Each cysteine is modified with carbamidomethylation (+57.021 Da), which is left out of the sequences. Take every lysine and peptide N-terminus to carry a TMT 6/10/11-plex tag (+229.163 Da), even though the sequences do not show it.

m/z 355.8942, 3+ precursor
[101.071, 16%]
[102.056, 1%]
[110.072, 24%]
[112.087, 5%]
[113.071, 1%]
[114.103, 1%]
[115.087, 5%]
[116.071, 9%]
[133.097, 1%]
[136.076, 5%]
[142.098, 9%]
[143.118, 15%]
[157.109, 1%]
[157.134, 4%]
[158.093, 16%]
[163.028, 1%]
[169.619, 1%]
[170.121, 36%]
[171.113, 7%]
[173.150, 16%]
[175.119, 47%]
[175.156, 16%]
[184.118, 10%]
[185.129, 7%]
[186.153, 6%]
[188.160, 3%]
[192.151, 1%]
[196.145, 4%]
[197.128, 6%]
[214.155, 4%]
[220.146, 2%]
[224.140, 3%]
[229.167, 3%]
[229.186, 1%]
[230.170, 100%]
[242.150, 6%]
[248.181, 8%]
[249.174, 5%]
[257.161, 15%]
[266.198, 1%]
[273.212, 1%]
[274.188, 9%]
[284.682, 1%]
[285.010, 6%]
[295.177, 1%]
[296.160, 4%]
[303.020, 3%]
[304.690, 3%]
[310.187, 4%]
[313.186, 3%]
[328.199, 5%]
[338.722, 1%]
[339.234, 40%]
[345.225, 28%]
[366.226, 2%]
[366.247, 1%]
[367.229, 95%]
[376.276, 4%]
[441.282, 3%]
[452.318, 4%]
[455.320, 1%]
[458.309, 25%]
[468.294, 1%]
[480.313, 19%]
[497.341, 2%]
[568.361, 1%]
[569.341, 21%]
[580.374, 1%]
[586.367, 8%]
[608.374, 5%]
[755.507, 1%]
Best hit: HLQLAVR
Confidence: very high
Calculated monoisotopic mass: 1064.6658 Da; Explained intensity: 75%; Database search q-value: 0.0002; Measured neutral mass: 1064.661 Da; Order not fixed by the main ion series: none
Ions assigned: y1+ = 175.12, y2+ = 274.19, y3+ = 345.23, y4+ = 458.31, y5+ = 586.37, b1+ = 367.23, b1++ = 184.12, b2+ = 480.31, b3+ = 608.37, b3++ = 304.69, y1-H2O+ = 157.11, y1-NH3+ = 158.09, y2-NH3+ = 257.16, y3-NH3+ = 328.20, y4-NH3+ = 441.28, y5-NH3+ = 569.34, a1+ = 339.23, a2+ = 452.32, a3+ = 580.37, internal-AV-CO = 143.12, internal-LA-CO = 157.13, internal-AV = 171.11, internal-LA = 185.13, internal-LQ-CO = 214.16, internal-LQ = 242.15, internal-QLA = 313.19, Q immonium = 101.07, H immonium = 110.07, R-NH3 immonium = 112.09, whole tag = 230.17

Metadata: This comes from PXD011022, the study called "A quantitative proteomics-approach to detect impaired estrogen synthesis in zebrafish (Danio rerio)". Derived from Danio rerio. Conditions of this sample: material: testis; time: 21 days exposure. The protease here was trypsin. Instrument of acquisition: Q Exactive.